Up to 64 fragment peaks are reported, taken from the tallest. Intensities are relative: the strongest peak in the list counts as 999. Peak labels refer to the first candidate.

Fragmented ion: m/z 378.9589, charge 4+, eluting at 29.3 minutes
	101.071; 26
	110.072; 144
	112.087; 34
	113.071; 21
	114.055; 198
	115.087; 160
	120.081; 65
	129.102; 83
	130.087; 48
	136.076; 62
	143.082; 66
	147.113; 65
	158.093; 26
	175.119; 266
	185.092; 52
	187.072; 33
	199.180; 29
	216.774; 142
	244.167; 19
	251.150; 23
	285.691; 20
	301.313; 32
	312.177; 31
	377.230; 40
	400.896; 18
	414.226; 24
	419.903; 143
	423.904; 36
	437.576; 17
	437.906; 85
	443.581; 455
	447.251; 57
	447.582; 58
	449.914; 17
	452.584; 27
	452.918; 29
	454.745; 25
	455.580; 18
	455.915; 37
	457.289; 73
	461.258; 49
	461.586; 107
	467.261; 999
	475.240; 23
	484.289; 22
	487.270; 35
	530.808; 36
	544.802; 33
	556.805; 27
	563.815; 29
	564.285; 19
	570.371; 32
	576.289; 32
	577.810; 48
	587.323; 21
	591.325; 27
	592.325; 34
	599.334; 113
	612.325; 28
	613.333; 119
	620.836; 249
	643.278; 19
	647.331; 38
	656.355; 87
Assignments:
110.072 imm. H
112.087 imm. R-NH3
114.055 b1
115.087 internal AA-CO
136.076 imm. Y
143.082 internal AA
158.093 y1-NH3
175.119 y1
185.092 b2
312.177 y2
400.896 y10+++
419.903 y11+++
443.581 y12+++
467.261 y13+++
475.240 y3
487.270 y8++
556.805 y9-NH3++
576.289 y4
592.325 b12-H2O++
620.836 y11-NH3++
647.331 y5
656.355 y12-NH3++
Interpretation: (ac)-AAAGARGLRATYHR (prob. 99%)
PTMs: acetylation on the N-terminus
Theoretical neutral mass: 1511.8069 Da
Precursor error: -0.3 ppm
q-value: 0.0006
Protein match: Mitochondrial pyruvate carrier 2 (Mpc2, Q9D023)
Location: 2-15
Precursor neutral mass: 1511.806 Da
Order not fixed by the main ion series: A5-R6, G7-R9

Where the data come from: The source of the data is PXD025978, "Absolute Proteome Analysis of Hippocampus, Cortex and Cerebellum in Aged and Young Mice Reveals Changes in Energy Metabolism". The sample derives from Mus musculus. Sample conditions: strain: C57BL/10J; extract: SDS lysate, MED FASP LysC and trypsin digest. The proteins had been digested by trypsin. Instrument and fragmentation method: Q Exactive HF, HCD.